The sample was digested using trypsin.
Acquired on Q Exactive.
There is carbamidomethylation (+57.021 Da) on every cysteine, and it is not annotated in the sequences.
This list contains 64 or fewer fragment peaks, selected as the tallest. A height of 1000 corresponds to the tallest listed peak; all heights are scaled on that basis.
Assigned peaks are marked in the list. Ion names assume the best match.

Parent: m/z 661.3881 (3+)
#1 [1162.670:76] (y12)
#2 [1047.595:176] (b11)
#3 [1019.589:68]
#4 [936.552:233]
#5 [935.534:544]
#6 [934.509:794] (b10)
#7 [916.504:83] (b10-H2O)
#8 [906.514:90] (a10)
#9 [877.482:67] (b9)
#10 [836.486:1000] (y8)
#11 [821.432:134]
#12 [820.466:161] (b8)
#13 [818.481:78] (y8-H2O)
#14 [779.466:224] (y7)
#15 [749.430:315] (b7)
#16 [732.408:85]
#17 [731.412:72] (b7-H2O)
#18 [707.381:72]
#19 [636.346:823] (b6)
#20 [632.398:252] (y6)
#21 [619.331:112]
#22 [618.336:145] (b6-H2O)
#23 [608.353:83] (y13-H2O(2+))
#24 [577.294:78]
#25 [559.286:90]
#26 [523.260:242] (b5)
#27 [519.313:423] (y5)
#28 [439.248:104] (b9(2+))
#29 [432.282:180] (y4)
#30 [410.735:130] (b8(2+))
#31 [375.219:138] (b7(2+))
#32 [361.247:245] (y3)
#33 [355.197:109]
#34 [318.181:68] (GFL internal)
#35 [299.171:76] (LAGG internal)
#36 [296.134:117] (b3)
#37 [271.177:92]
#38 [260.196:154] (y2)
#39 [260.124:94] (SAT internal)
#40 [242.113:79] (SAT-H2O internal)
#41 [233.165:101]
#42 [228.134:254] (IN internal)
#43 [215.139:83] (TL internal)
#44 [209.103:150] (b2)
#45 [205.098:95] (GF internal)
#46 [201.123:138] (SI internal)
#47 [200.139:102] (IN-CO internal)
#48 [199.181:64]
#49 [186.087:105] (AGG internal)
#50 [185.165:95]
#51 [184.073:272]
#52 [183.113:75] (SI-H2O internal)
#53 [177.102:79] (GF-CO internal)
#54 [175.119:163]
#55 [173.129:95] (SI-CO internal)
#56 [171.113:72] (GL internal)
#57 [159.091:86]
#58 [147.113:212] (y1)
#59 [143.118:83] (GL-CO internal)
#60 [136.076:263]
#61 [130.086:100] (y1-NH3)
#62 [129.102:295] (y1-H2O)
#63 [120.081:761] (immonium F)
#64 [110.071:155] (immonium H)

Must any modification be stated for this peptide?
No modifications to list.

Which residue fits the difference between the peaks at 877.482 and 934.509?
Spacing 57.027 -> glycine (G), residue mass 57.021.

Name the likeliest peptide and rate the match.
- AHSINLLAGGLVGFLSATLK (very high)

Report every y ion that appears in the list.
y1, y2, y3, y4, y5, y6, y7, y8 and y12.

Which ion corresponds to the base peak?
Peak at m/z 836.486, assigned y8: the last 8 residues (GFLSATLK), charge 1+.